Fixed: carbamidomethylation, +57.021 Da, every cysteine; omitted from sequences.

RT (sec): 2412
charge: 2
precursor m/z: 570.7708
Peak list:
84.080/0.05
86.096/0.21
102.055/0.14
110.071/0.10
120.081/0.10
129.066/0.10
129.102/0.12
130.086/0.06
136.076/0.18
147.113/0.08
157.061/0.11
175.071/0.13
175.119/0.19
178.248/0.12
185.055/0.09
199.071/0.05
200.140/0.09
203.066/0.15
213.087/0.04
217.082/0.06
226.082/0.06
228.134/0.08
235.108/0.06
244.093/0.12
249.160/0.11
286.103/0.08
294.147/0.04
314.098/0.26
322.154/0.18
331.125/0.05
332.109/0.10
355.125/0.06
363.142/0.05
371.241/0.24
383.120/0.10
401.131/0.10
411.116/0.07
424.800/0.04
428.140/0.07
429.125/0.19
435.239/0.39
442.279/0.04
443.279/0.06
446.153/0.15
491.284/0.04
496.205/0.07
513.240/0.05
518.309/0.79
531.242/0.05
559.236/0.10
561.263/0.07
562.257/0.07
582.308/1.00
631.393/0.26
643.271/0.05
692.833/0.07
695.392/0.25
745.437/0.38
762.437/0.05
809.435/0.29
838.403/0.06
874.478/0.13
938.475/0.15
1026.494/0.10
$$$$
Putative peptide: N[Deamidated]SENIFLM[Oxidation]R
Assignment confidence: highly likely, 95%
Competing matches: none
Monoisotopic mass: 1139.5281 Da
Error: -0.9 ppm
Explained intensity: 74%
Bond coverage: 7 of 8
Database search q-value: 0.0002
Observed mass: 1139.527 Da
Marked peaks: y4 at 582.31, y4-CH4SO at 518.31, y3 at 435.24, y6-CH4SO at 745.44, y6 at 809.44, b3-H2O at 314.10, y5-CH4SO at 631.39, y5 at 695.39, y3-CH4SO at 371.24, Imm-L/I at 86.10, y1 at 175.12, b4-NH3 at 429.13, y2 at 322.15, b4 at 446.15, b2 at 203.07, y7 at 938.48, Imm-E at 102.06, a2 at 175.07, y7-CH4SO at 874.48, int EN at 244.09, b3 at 332.11, Imm-F at 120.08, b5 at 559.24, b2-H2O at 185.06, int NI-CO at 200.14, int NI at 228.13, b4-H2O at 428.14, p-NH3++ at 562.26, int EN-H2O at 226.08, int SE at 217.08, a5 at 531.24, int SEN at 331.13, int SE-H2O at 199.07

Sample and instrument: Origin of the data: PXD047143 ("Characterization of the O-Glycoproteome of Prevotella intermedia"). Derived from Prevotella intermedia ATCC 25611 = DSM 20706. Experimental condition: strain: ATCC 25611. The digesting enzyme was trypsin. For these measurements the instrument was Orbitrap Fusion Lumos.